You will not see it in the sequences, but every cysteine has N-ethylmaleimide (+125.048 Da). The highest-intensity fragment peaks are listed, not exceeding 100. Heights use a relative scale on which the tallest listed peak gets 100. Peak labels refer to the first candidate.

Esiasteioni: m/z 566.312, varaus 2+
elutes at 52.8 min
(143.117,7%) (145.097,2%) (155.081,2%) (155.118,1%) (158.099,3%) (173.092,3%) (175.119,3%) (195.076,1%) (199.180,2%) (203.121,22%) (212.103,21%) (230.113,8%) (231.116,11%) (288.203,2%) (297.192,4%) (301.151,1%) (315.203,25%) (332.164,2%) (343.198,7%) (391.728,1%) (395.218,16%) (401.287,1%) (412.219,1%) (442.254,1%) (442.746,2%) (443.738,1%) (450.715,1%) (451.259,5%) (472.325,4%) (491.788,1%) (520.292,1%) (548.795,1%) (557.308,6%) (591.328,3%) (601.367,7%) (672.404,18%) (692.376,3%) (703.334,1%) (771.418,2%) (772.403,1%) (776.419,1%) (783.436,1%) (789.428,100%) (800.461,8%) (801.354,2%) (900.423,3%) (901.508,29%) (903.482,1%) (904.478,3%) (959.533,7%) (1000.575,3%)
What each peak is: 175.12 y1, 288.20 y2, 401.29 y3, 472.33 y4, 601.37 y5, 672.40 y6, 800.46 y7, 901.51 y8, 451.26 y8++, 1000.58 y9, 231.12 b2, 332.16 b3, 783.44 y7-NH3, 391.73 y7-H2O++, 442.25 y8-H2O++, 442.75 y8-NH3++, 491.79 y9-H2O++, 203.12 a2, 557.31 precursor-H2O++, 301.15 internal TQA
Best match: MVTQAEALLR - secure
Mods: none
Explained intensity: 35%
Protein match: Large ribosomal subunit protein mL59 domain-containing protein (FGENESH: predicted gene_1.215, A0A0K3C462)
Protein positions: 9-18
Apparently also in the isolation window: ATGIPTATLMR (2+, m/z 566.31): 173.09 b2, 230.11 b3, 343.20 b4, 520.29 y4, 591.33 y5, 692.38 y6, 789.43 y7, 959.53 y9

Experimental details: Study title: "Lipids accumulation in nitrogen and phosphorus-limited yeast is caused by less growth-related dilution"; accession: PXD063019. The study's record names Yarrowia lipolytica and Rhodotorula toruloides. Experimental condition: strain: IFO0880; material: cells; method: label-free data-dependent acquisition, Orbitrap Fusion Lumos. Digested with trypsin. MS2 fragmentation method: HCD.